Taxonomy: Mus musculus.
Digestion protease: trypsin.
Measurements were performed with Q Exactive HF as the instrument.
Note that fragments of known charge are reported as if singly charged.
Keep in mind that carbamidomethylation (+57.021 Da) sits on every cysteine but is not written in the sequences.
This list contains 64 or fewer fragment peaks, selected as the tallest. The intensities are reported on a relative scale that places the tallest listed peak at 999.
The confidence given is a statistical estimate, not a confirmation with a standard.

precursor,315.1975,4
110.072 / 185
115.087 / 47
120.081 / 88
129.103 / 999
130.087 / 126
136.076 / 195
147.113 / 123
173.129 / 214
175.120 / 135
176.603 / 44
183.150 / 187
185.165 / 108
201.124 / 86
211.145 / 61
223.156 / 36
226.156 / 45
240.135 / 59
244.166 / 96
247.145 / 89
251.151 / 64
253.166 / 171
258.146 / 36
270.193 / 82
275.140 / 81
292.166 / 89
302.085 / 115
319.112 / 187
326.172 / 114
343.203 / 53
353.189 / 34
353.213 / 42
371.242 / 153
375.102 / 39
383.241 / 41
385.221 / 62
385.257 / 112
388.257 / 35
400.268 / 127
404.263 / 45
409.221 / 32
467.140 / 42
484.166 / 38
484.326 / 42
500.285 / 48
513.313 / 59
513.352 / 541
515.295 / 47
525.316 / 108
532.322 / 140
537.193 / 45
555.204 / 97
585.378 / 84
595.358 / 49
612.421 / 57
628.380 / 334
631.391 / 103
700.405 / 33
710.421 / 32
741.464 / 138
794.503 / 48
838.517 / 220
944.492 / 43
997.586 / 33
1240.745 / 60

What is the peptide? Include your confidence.
- KYKPLDLRPK (confidence 99%)

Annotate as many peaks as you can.
129.103 [y1-H2O], 130.087 [y1-NH3], 136.076 [Imm-Y], 147.113 [y1], 226.156 [y2-H2O], 244.166 [y2], 275.140 [b2-NH3], 292.166 [b2], 326.172 [internal PLD], 383.241 [y3-NH3], 385.221 [internal DLR], 400.268 [y3], 500.285 [b4-NH3], 513.352 [y4], 595.358 [internal PLDLR], 628.380 [y5], 741.464 [y6], 838.517 [y7], 997.586 [b8-NH3]

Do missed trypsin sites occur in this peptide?
n = 1; after K1.

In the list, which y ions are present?
y1, y2, y3, y4, y5, y6 and y7.

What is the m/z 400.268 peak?
m/z 400.268 is due to y3, that is, the last 3 residues (RPK), charge 1+.

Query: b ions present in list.
b2.